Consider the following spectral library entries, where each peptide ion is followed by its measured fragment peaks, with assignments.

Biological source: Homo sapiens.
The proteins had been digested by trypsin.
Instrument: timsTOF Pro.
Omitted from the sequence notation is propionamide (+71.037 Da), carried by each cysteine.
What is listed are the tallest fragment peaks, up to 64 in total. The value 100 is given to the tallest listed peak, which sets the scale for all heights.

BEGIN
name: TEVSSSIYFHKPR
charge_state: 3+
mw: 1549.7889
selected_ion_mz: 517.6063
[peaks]
(231.096 7%) "b2"
(232.102 7%)
(244.095 5%) "SSS-H2O internal"
(262.106 7%) "SSS internal"
(272.175 23%) "y2"
(342.696 5%) "y5 2+"
(357.171 5%)
(365.670 5%)
(370.177 7%)
(400.268 23%) "y3"
(401.277 5%)
(408.212 5%)
(419.236 5%)
(424.233 5%) "y6 2+"
(424.731 15%)
(424.742 5%)
(446.263 9%)
(470.686 5%)
(474.256 6%)
(480.772 5%) "y7 2+"
(490.729 5%)
(491.725 5%)
(524.799 8%)
(524.975 5%)
(533.286 10%)
(534.282 8%)
(537.329 52%) "y4"
(538.247 5%)
(541.261 6%)
(557.693 5%)
(567.808 45%) "y9 2+"
(570.297 6%)
(570.312 9%)
(587.316 6%)
(593.802 5%)
(602.313 6%) "y10-H2O 2+"
(602.820 16%) "y10-NH3 2+"
(611.323 95%) "y10 2+"
(612.342 7%)
(615.333 6%)
(622.772 5%)
(633.337 6%)
(643.341 6%)
(651.851 7%) "y11-H2O 2+"
(660.854 78%) "y11 2+"
(661.383 6%)
(664.338 5%)
(683.804 7%)
(684.380 5%)
(684.394 76%) "y5"
(686.334 6%) "b7-H2O"
(692.356 6%)
(710.326 5%)
(716.372 11%) "y12-H2O 2+"
(716.864 6%) "y12-NH3 2+"
(720.332 5%)
(725.380 11%) "y12 2+"
(730.365 5%)
(769.364 6%)
(847.459 100%) "y6"
(917.425 7%)
(960.544 20%) "y7"
(1134.598 18%) "y9"
(1222.625 8%)
END
Confidence: 99%

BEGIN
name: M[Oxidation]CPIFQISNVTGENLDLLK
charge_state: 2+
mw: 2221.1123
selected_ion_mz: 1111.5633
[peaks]
(294.093 27%) "a2"
(294.101 26%)
(322.085 23%) "b2"
(389.190 34%)
(442.197 30%)
(488.303 34%) "y4"
(504.230 38%) "a4"
(532.228 63%) "b4"
(546.241 22%)
(550.289 25%)
(563.230 21%)
(574.266 23%)
(599.358 41%) "PIFQI internal"
(611.342 27%)
(615.290 21%)
(679.294 43%) "b5"
(681.295 24%)
(681.328 21%)
(682.341 28%)
(692.310 26%)
(695.411 23%)
(700.361 24%)
(702.309 23%)
(710.045 25%)
(718.310 27%)
(766.354 21%)
(807.353 82%) "b6"
(834.428 32%)
(847.410 39%)
(901.498 31%) "y8"
(902.498 38%) "y16 2+"
(902.525 27%)
(905.469 21%)
(906.496 21%)
(911.994 23%)
(920.434 96%) "b7"
(922.459 36%)
(933.521 27%)
(951.521 100%)
(960.470 35%)
(983.415 23%)
(985.008 21%)
(1002.553 68%) "y9"
(1004.555 27%)
(1005.967 22%)
(1006.490 36%)
(1027.549 21%)
(1027.902 24%)
(1036.573 31%)
(1062.022 21%)
(1080.548 25%)
(1082.451 22%)
(1103.551 62%)
(1104.069 40%)
(1105.592 24%)
(1114.084 27%)
(1114.474 22%)
(1120.543 22%)
(1215.660 23%) "y11"
(1261.650 21%)
(1302.687 45%) "y12"
(1303.695 66%) "y12 M+1"
(1305.699 25%)
(1321.624 26%) "b11"
END
Confidence: 99%